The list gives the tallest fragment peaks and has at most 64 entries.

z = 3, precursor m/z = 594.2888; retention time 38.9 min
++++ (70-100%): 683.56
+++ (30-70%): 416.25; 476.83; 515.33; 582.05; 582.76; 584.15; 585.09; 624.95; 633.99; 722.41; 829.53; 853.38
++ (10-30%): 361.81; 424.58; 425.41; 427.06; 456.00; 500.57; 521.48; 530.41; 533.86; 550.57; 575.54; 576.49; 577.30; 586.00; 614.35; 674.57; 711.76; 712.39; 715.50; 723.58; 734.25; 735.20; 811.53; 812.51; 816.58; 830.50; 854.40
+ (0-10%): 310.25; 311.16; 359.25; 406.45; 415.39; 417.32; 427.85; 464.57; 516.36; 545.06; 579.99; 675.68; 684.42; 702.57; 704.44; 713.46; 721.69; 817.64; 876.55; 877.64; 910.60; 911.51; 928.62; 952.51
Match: DHSEPGVMVNTVVGPDK
Match confidence: 0.99
Lower-ranked matches: nothing close
Modifications: none
Elemental formula: C75H121N21O27S
Monoisotopic mass: 1779.8461 Da
Mass error: -0.9 ppm
Bond coverage: 10 of 16
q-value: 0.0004
Precursor neutral mass: 1779.845 Da
Annotated peaks:
ion	m/z
y3	359.25
b7++	361.81
y8-H2O++	406.45
y8++	415.39
y4	416.25
y4 iso1	417.32
b9++	476.83
y5	515.33
y5 iso1	516.36
y10++	530.41
b10++	533.86
y11++	579.99
b11++	584.15
y6	614.35
b12-H2O++	624.95
b12++	633.99
b13++	683.56
b7-H2O	704.44
y7	715.50
y14++	721.69
b7	722.41
b7 iso1	723.58
y8	829.53
y8 iso1	830.50
b8	853.38
b8 iso1	854.40
y9-H2O	910.60
y9-NH3	911.51
y9	928.62
b9	952.51

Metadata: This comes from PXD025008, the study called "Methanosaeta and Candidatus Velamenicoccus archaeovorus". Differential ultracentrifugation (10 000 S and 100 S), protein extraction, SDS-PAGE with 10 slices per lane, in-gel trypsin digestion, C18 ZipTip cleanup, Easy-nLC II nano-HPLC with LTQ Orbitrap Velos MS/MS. The sample: run type: fraction series; organism: Methanosaeta and Candidatus Velamenicoccus archaeovorus (enrichment culture); material: cells; medium: methanogenic medium with limonene as carbon source; fraction: gel slice 10. Enzyme: trypsin. The instrument was LTQ Orbitrap Velos, and the fragmentation method was CID. The fragment scans are low resolution (about ±0.5 m/z).